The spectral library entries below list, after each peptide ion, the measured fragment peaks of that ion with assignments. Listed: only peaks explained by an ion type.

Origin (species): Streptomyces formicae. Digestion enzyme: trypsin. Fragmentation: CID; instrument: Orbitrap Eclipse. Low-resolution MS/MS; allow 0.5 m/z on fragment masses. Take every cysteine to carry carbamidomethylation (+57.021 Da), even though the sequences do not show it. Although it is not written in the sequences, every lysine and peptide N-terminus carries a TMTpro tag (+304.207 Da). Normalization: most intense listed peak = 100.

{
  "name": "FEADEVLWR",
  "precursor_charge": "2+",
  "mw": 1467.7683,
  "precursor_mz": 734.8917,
  "mz": [344.1, 573.3, 574.3, 702.4, 703.4, 726.0, 767.5, 888.4, 896.4, 995.5, 1017.5, 1108.6, 1294.7],
  "intensity": [7.7, 33.0, 8.5, 100.0, 33.9, 24.7, 84.9, 16.2, 32.8, 20.5, 18.9, 42.2, 14.3],
  "annotation": ["y2-17", "y4", "y4 M+1", "y5", "y5 M+1", "parent-18(2+)", "b4", "y7", "b5", "b6", "y8", "b7", "b8"]
}
Reliability: very high, 99%